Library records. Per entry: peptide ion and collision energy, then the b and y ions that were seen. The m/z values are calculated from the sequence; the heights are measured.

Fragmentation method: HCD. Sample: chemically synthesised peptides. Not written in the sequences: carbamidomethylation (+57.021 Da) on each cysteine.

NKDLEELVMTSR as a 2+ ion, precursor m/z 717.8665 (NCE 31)
[175.119, 16.0] <y1>
[243.145, 23.0] <b2>
[262.151, 8.0] <y2>
[358.172, 38.0] <b3>
[363.199, 11.0] <y3>
[471.256, 13.0] <b4>
[494.239, 29.0] <y4>
[593.308, 26.0] <y5>
[600.299, 10.0] <b5>
[660.845, 27.0] <y11++>
[706.392, 29.0] <y6>
[729.341, 4.0] <b6>
[835.434, 48.0] <y7>
[842.425, 6.0] <b7>
[941.494, 5.0] <b8>
[964.477, 61.0] <y8>
[1072.534, 1.0] <b9>
[1077.561, 68.0] <y9>
[1173.582, 1.0] <b10>
[1192.588, 100.0] <y10>

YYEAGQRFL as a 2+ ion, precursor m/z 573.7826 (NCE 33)
[132.102, 1.0] <y1>
[279.170, 1.0] <y2>
[327.134, 20.0] <b2>
[435.271, 4.0] <y3>
[456.177, 5.0] <b3>
[563.330, 5.0] <y4>
[620.352, 32.0] <y5>
[691.389, 64.0] <y6>
[820.431, 100.0] <y7>
[868.395, 1.0] <b7>
[983.495, 24.0] <y8>

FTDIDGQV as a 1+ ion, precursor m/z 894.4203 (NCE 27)
[246.145, 11.0] <y2>
[249.123, 21.0] <b2>
[303.166, 8.0] <y3>
[364.150, 100.0] <b3>
[418.193, 13.0] <y4>
[477.234, 24.0] <b4>
[531.277, 5.0] <y5>
[592.261, 44.0] <b5>
[649.283, 8.0] <b6>
[747.352, 2.0] <y7>
[777.341, 25.0] <b7>

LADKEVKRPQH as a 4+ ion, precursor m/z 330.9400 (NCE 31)
[156.077, 100.0] <y1>
[333.196, 8.8] <y5++>
[341.202, 7.4] <y8+++>
[379.544, 19.1] <y9+++>
[381.188, 10.3] <y3>
[382.730, 16.2] <y6++>
[403.223, 35.3] <y10+++>
[447.251, 14.7] <y7++>
[511.299, 16.2] <y8++>
[537.289, 8.8] <y4>
[568.812, 14.7] <y9++>
[665.384, 10.3] <y5>
[764.453, 8.8] <y6>
[893.495, 8.8] <y7>

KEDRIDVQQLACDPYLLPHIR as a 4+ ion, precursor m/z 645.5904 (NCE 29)
[175.119, 13.0] <y1>
[213.135, 2.0] <y3++>
[258.145, 2.0] <b2>
[261.661, 23.0] <y4++>
[288.203, 5.0] <y2>
[318.203, 8.0] <y5++>
[374.745, 2.0] <y6++>
[379.196, 3.0] <b6++>
[409.223, 3.0] <b10+++>
[425.262, 4.0] <y3>
[432.902, 2.0] <b11+++>
[492.759, 6.0] <b8++>
[504.803, 20.0] <y8++>
[522.315, 100.0] <y4>
[524.588, 2.0] <b13+++>
[556.788, 18.0] <b9++>
[556.939, 9.0] <b14+++>
[562.317, 3.0] <y9++>
[611.293, 2.0] <b15+++>
[613.330, 19.0] <b10++>
[635.399, 34.0] <y5>
[642.332, 5.0] <y10++>
[648.849, 20.0] <b11++>
[677.850, 3.0] <y11++>
[728.864, 4.0] <b12++>
[748.483, 34.0] <y6>
[757.384, 5.0] <b6>
[786.378, 57.0] <b13++>
[798.422, 2.0] <y13++>
[834.904, 9.0] <b14++>
[856.452, 3.0] <b7>
[916.436, 31.0] <b15++>
[972.978, 10.0] <b16++>
[984.511, 5.0] <b8>
[1008.599, 10.0] <y8>
[1029.520, 3.0] <b17++>

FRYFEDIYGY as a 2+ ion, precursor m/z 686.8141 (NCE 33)
[182.081, 42.0] <y1>
[239.103, 42.0] <y2>
[304.177, 3.0] <b2>
[402.166, 9.0] <y3>
[429.693, 4.0] <b6++>
[467.240, 1.0] <b3>
[614.309, 3.0] <b4>
[743.351, 6.0] <b5>
[858.378, 100.0] <b6>
[971.462, 41.0] <b7>
[1134.526, 20.0] <b8>
[1191.547, 12.0] <b9>

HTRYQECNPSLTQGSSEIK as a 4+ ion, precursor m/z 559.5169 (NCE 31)
[147.113, 10.0] <y1>
[239.114, 3.0] <b2>
[260.197, 13.0] <y2>
[363.823, 3.0] <b8+++>
[374.695, 2.0] <y7++>
[389.239, 2.0] <y3>
[408.193, 2.0] <b6++>
[425.219, 5.0] <y8++>
[476.271, 5.0] <y4>
[488.209, 10.0] <b7++>
[496.561, 12.0] <b12+++>
[545.230, 100.0] <b8++>
[563.304, 8.0] <y5>
[593.757, 8.0] <b9++>
[620.325, 55.0] <y6>
[637.273, 43.0] <b10++>
[693.815, 10.0] <b11++>
[744.338, 4.0] <b12++>
[748.384, 21.0] <y7>
[815.379, 3.0] <b6>
[849.431, 32.0] <y8>
[962.515, 9.0] <y9>
[975.410, 2.0] <b7>
[1089.453, 7.0] <b8>

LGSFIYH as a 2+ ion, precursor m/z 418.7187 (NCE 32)
[156.077, 100.0] <y1>
[171.113, 21.0] <b2>
[258.145, 3.0] <b3>
[290.150, 1.0] <y4++>
[319.140, 81.0] <y2>
[405.213, 11.0] <b4>
[432.224, 17.0] <y3>
[579.293, 7.0] <y4>
[666.325, 8.0] <y5>
[723.346, 21.0] <y6>

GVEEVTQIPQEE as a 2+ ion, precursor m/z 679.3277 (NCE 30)
[148.060, 7.0] <y1>
[157.097, 10.0] <b2>
[286.140, 7.0] <b3>
[405.162, 3.0] <y3>
[415.182, 15.0] <b4>
[502.214, 100.0] <y4>
[514.251, 8.0] <b5>
[615.298, 18.0] <y5>
[743.357, 6.0] <y6>
[844.405, 4.0] <y7>
[856.441, 11.0] <b8>

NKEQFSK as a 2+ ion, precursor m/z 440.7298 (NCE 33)
[147.113, 65.0] <y1>
[234.145, 55.0] <y2>
[243.145, 12.0] <b2>
[372.188, 13.0] <b3>
[381.213, 44.0] <y3>
[383.708, 38.0] <y6++>
[500.246, 9.0] <b4>
[509.272, 32.0] <y4>
[638.314, 100.0] <y5>
[647.315, 5.0] <b5>
[734.347, 3.0] <b6>
[766.409, 19.0] <y6>